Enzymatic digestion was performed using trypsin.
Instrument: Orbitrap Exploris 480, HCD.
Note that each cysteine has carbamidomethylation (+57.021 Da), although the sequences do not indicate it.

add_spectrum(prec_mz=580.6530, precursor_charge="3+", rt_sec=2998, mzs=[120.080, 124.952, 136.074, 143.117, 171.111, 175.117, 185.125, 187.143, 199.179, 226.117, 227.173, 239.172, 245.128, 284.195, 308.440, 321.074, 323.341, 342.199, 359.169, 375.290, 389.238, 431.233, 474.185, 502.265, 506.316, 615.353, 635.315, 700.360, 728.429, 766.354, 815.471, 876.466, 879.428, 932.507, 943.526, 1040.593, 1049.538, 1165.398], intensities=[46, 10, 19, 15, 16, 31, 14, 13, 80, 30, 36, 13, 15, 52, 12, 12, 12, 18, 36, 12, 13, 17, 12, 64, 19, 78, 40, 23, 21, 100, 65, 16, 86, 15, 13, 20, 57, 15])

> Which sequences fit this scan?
{"ILDPFNPQSILAQQR": "99%"}

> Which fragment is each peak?
a(2)+ (199.179), y(5)+ (615.353), y(7)+ (815.471), y(4)+ (502.265), immonium F (120.080), b(2)+ (227.173), internal PFN (359.169), y(1)+ (175.117), internal PQ (226.117), b(6)+ (700.360), y(6)+ (728.429), b(3)+ (342.199), y(3)+ (431.233), internal PF (245.128), internal LA (185.125), y(8)+ (943.526)

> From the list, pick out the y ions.
y1, y3, y4, y5, y6, y7 and y8.

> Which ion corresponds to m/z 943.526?
The ion y(8)+ accounts for m/z 943.526: the last 8 residues (QSILAQQR), charge 1+.

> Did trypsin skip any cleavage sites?
Missed cleavages: none.

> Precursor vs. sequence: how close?
Computed m/z 580.6528, giving +0.3 ppm error.